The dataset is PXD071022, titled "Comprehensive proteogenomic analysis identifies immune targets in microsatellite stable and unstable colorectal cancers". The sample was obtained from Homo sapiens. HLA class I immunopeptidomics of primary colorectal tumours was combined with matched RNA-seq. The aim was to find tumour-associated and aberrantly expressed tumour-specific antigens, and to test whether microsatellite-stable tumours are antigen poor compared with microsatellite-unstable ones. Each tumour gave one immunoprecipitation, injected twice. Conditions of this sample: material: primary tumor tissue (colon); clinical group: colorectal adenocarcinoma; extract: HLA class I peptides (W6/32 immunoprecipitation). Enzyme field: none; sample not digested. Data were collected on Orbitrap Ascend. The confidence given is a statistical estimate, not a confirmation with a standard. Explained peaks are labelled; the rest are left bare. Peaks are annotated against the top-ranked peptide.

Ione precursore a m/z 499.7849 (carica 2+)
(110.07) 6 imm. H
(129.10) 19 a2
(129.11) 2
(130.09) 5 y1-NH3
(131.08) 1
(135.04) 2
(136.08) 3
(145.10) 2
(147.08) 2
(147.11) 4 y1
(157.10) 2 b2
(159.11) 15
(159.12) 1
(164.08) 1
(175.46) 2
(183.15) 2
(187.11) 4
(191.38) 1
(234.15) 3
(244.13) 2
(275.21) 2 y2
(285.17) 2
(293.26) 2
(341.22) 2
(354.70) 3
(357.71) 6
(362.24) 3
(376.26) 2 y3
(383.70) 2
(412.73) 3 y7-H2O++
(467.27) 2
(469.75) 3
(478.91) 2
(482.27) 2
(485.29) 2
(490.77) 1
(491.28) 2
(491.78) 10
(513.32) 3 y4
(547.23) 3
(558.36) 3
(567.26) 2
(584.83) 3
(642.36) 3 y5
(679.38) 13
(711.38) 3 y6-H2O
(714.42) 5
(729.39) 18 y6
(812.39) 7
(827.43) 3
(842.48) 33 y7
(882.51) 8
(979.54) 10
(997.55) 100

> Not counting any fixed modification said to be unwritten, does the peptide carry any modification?
No modification to report.

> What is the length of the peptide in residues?
9 residues.

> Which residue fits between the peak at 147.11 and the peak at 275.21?
For a gap of 128.10, the match is lysine (K), with residue mass 128.09.

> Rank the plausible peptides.
GVISEHTKK
How sure: secure

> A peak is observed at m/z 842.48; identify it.
m/z 842.48 is labelled y7, which refers to the last 7 residues (ISEHTKK), charge 1+.

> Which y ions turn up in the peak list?
y1, y2, y3, y4, y5, y6 and y7.

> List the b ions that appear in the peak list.
b2.